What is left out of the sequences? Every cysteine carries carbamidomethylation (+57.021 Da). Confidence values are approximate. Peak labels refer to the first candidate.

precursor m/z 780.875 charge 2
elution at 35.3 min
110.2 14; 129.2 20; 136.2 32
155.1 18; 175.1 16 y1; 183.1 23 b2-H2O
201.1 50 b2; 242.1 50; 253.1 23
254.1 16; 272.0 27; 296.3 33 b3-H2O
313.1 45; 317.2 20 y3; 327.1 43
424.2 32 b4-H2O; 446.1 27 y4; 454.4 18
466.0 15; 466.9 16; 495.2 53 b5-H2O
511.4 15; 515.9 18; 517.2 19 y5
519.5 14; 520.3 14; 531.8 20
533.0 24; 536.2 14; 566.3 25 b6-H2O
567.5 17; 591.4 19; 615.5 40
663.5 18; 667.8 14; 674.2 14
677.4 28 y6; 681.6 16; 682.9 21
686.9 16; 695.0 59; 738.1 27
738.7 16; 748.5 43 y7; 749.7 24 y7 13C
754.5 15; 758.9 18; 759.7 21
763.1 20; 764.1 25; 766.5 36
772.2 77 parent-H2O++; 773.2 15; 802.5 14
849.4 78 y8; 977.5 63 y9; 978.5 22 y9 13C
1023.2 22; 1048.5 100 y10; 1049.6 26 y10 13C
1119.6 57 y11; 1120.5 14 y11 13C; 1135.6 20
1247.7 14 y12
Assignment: EALQAAQTACAEAAR
Conf.: 99%
Next best: none in contention
Modifications: only the fixed ones
Cleavages seen: 12 of 14
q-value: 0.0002
Protein: AAA family ATPase (KEC54_01275, A0AAX3WFT2)
Residues: 917-931
Observed mass: 1559.735 Da
Order not fixed by the main ion series: E1-A2

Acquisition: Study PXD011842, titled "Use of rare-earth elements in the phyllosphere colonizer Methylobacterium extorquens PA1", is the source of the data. The sample was sourced from Methylorubrum extorquens PA1. Sample conditions: strain: PA1; material: bacterial cells. Digestion protease: trypsin. Which instrument and fragmentation? Orbitrap Fusion and HCD. The fragment scans are low resolution (about ±0.5 m/z).